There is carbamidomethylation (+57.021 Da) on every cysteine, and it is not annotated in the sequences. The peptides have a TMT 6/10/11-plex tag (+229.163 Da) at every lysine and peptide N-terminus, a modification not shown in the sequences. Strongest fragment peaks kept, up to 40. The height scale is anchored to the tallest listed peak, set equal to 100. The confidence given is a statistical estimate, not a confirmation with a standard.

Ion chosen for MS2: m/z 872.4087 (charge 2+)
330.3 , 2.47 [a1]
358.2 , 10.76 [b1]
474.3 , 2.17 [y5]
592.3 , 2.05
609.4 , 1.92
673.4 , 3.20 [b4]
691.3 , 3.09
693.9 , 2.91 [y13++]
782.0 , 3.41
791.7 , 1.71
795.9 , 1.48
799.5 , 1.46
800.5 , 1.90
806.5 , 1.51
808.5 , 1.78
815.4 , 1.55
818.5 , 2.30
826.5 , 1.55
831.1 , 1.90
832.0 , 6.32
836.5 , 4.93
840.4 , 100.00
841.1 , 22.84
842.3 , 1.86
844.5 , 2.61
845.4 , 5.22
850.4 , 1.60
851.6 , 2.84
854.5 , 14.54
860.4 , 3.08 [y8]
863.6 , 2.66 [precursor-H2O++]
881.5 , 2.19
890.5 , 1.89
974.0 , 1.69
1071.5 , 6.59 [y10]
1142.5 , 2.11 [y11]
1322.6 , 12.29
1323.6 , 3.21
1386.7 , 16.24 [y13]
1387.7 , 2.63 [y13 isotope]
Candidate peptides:
1) QPM(+15.99)APNPCEANGGR (probable, 90%)
Chemical formula: C67[13C]4H115N22[15N]O24S2; Intensity explained: 21%; Bond coverage: 5 of 13; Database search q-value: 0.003; Residues the ladder does not order: P2-M3, P5-N6, P7-E9, A10-R14

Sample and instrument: Source organism: Mus musculus. Enzyme used for proteolysis: trypsin. Fragmentation: CID; instrument: Orbitrap Fusion Lumos. The fragment scans are low resolution (about ±0.5 m/z).